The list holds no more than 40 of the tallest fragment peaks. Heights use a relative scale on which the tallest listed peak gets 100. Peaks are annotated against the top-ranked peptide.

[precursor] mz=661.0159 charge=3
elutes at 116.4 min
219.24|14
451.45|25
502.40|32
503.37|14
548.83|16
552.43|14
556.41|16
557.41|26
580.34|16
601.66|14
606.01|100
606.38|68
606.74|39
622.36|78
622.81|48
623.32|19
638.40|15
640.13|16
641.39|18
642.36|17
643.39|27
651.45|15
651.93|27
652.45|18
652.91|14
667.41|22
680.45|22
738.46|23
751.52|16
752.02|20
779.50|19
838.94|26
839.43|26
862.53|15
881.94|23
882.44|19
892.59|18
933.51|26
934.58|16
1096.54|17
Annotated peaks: 622.36 (b8^2) | 933.51 (b6) | 738.46 (y4) | 667.41 (y3) | 1096.54 (b7) | 580.34 (y2) | 934.58 (b6 M+1) | 548.83 (b7^2) | 862.53 (b5)
Candidates, best first:
1. [iTRAQ8plex]-VVDLMAYM[Oxidation]ASK[iTRAQ8plex]E (90%)
Mods: an iTRAQ 8-plex tag on the N-terminus, oxidation on M8 and an iTRAQ 8-plex tag on K11; Calculated mass: 1980.0521 Da; Error: -13.2 ppm; Share of listed intensity explained: 23%; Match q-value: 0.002; Neutral mass: 1980.026 Da; Order not shown by the fragments: V1-M5, K11-E12

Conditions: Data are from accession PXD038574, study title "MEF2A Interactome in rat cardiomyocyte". This one is from Rattus norvegicus. Sample conditions: strain: Sprague Dawley; material: primary neonatal cardiomyocytes; treatment: anti-Flag immunoprecipitation; medium: DMEM/F12 with 10% fetal bovine serum; mixed conditions: 3 Flag-MEF2A transfected and 3 non-transfected control IPs. The digestion used trypsin. Instrument and fragmentation method: Orbitrap Fusion, CID. Expect fragment mass errors of up to 0.5 m/z.